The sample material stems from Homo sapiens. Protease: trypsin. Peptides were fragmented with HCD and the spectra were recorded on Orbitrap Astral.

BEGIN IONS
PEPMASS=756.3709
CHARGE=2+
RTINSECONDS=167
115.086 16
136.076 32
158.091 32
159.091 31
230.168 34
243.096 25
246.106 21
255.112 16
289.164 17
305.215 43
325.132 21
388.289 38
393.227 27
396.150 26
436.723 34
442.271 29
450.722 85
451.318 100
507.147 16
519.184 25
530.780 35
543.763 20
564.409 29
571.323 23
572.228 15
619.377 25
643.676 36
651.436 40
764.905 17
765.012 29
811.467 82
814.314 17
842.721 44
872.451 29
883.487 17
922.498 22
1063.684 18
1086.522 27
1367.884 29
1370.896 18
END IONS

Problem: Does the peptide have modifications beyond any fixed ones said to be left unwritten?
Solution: Yes. The peptide carries the following: acetylation on the N-terminus, carbamidomethylation on C7 and a TMTpro tag on K10.

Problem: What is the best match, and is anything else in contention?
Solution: [+42.0106]-AETNNEC[+57.0215]SIK[+304.2071]
Probability correct: 99%
Alternative assignments: none found

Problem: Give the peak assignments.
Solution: {"b2": 243.096, "cleaved tag": 305.215, "y1": 451.318, "y2": 564.409, "b5": 572.228, "y3": 651.436, "y4": 811.467, "y5-18": 922.498}

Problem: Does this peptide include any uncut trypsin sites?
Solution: Count: 0.

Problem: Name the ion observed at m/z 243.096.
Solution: It is b2 at m/z 243.096: the first 2 residues (AE), charge 1+.

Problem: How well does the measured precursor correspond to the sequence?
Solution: Against the calculated m/z of 756.3702, the error is +0.9 ppm.

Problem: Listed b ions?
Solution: b2 and b5.